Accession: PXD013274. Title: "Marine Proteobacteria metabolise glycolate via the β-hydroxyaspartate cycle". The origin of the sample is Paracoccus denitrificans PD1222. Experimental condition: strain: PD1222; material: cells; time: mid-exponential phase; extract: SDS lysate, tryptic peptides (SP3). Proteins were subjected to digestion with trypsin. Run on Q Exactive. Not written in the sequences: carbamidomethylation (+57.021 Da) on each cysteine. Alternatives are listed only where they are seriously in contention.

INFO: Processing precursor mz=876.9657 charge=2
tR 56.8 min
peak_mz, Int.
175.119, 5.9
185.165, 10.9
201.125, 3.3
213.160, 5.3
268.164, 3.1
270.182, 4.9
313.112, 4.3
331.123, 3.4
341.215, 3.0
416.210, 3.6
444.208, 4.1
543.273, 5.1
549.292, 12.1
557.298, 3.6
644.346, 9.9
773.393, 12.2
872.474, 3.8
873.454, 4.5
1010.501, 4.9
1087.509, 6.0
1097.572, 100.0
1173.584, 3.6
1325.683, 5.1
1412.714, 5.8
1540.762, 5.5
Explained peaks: 175.12 y1, 644.35 y7, 773.39 y8, 1097.57 y11, 549.29 y11++, 1325.68 y13, 1412.71 y14, 1540.76 y16, 213.16 b2, 270.18 b3, 341.22 b4, 543.27 b6, 185.17 a2, 331.12 GASD internal
First choice: LVGASDLPQVEAQGAAAR
Assignment confidence: 0.99
Modifications: none; Elemental formula: C74H125N23O26; Calculated monoisotopic mass: 1751.9166 Da; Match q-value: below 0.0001; Source protein: RND efflux system, outer membrane lipoprotein, NodT family (Pden_2943, A1B683); Location: 94-111; Protein's organism: Paracoccus denitrificans; Residues whose order the peaks leave open: L1-V2, P8-V10, A12-A17